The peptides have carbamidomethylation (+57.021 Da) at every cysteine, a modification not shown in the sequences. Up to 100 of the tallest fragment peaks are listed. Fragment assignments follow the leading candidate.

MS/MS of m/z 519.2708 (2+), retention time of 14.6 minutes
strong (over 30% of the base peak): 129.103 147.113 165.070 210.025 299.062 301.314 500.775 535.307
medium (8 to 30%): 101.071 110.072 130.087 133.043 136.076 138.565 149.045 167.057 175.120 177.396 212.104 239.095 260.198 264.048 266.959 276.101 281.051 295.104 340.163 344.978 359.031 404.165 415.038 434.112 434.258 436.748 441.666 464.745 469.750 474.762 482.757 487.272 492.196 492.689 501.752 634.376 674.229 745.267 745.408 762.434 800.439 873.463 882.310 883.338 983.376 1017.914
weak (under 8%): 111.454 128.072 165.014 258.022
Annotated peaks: 147.11 = y1 +K; 260.20 = y2 +L; 434.26 = y4 +SS; 535.31 = y5 +T; 634.38 = y6 +V; 762.43 = y7 +Q; 276.10 = b2 +M(ox)Q; 404.17 = b3 +Q; 129.10 = y1-H2O; 130.09 = y1-NH3; 745.41 = y7-NH3; 873.46 = y8-NH3; 436.75 = y8-H2O++; 212.10 = b2-CH4SO; 340.16 = b3-CH4SO; 487.27 = parent-CH4SO++; 101.07 = immonium Q
First choice: M(ox)QQVTSSLK [almost certain, 99%]
Precursor error: +4.6 ppm | Backbone bonds with an ion: 6 of 8 | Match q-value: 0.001 | From protein: Fibroblast growth factor-binding protein 2 (FGFBP2, Q9BYJ0) | Residues: 126-134 | Protein's organism: Homo sapiens | Observed mass: 1036.527 Da | Cleavage: one end was not made by the enzyme

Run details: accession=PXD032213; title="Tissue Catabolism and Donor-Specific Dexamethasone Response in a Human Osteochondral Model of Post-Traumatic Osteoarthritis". The biological source of the sample is Homo sapiens. An ex vivo human osteochondral explant model of post-traumatic osteoarthritis was used to study how injury plus inflammatory cytokines, with or without dexamethasone, affect cartilage and bone catabolism, and to find biomarkers of disease and drug response. Explants from several donors were left untreated, given dexamethasone, injured and exposed to TNF-alpha/IL-6/sIL-6R, or injured plus cytokines plus dexamethasone for 21 days. Pooled culture medium and cartilage tissue were analysed by label-free proteomics. Enzyme: trypsin. Spectra were recorded on Q Exactive HF-X using HCD fragmentation.